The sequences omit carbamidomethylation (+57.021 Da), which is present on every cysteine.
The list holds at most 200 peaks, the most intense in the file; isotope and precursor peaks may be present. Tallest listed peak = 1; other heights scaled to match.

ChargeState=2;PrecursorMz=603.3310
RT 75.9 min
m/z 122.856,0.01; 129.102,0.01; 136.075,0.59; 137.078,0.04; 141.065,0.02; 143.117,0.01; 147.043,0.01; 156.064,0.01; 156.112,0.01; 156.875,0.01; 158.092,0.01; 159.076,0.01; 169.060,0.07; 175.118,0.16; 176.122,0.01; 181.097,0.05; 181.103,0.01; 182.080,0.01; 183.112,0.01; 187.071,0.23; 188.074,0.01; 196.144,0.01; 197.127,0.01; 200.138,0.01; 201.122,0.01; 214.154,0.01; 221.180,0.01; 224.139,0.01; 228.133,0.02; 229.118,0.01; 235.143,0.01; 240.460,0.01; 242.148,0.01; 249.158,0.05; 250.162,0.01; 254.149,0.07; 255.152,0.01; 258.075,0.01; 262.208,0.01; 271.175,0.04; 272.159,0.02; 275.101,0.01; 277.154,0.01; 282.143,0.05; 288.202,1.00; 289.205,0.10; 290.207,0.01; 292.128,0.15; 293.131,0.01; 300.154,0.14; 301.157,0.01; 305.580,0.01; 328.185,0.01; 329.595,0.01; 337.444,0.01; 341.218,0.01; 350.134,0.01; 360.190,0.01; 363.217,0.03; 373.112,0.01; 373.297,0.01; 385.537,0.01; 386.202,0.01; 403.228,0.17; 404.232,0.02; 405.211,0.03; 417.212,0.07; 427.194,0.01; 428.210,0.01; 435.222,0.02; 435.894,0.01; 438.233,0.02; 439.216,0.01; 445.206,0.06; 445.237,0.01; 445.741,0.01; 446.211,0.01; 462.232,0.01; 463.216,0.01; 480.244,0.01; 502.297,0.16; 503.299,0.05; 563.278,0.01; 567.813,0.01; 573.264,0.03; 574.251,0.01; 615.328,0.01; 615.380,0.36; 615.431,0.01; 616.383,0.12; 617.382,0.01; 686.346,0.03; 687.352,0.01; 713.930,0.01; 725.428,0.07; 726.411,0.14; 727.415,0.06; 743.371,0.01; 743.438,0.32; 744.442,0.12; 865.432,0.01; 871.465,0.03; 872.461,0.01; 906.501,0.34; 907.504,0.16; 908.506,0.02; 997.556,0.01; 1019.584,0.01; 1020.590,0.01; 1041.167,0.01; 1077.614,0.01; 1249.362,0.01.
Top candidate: EGLYQLVDIR, confident
Mods: none
Calculated monoisotopic mass: 1204.6452 Da
Bond coverage: 8 of 9
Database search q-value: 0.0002
Protein's organism: Saccharomyces cerevisiae
Peak labels: 175.118 is y1, 288.202 is y2, 403.228 is y3, 502.297 is y4, 615.380 is y5, 743.438 is y6, 906.501 is y7, 1019.584 is y8, 187.071 is b2, 300.154 is b3, 463.216 is b4, 158.092 is y1-NH3, 271.175 is y2-NH3, 386.202 is y3-NH3, 725.428 is y6-H2O, 726.411 is y6-NH3, 363.217 is y6-H2O++, 445.237 is y7-NH3++, 169.060 is b2-H2O, 282.143 is b3-H2O, 445.206 is b4-H2O, 573.264 is b5-H2O, 574.251 is b5-NH3, 686.346 is b6-H2O, 159.076 is a2, 272.159 is a3, 435.222 is a4, 201.122 is internal-DI-CO, 214.154 is internal-QL-CO, 229.118 is internal-DI, 242.148 is internal-QL, 249.158 is internal-LY-CO, 277.154 is internal-LY, 292.128 is internal-YQ, 328.185 is internal-LVD, 341.218 is internal-QLV, 405.211 is internal-LYQ, 462.232 is internal-GLYQ, 136.075 is Y immonium, 137.078 is Y immonium M+1, 176.122 is y1 M+1, 188.074 is b2 M+1, 250.162 is internal-LY-CO M+1, 289.205 is y2 M+1, 290.207 is y2 M+2, 293.131 is internal-YQ M+1, 301.157 is b3 M+1, 404.232 is y3 M+1, 445.741 is y7-NH3++ M+1, 446.211 is b4-H2O M+1, 503.299 is y4 M+1, 616.383 is y5 M+1, 617.382 is y5 M+2, 687.352 is b6-H2O M+1, 727.415 is y6-NH3 M+1, 744.442 is y6 M+1, 907.504 is y7 M+1, 908.506 is y7 M+2, 1020.590 is y8 M+1

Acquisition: Organism of origin: Saccharomyces cerevisiae. Immunopurified OST complexes (Ost4-1D4 tag) digested by FASP with trypsin; for site occupancy, peptides deglycosylated with EndoH; C18 ZipTip desalting; nanoLC C18 on Q Exactive, HCD data-dependent MS/MS (400–2000 m/z for occupancy, 800–2000 m/z for glycoprofiling). Recorded for this sample: strain: BY4742 derivative; material: purified oligosaccharyltransferase complex; genotype: OST3 complex only (ost6 deletion, OST3 overexpression, OST4-1D4 tag); extract: tryptic peptides, EndoH deglycosylated. The peptides come from proteins digested with trypsin. Acquisition details: instrument Q Exactive, fragmentation HCD.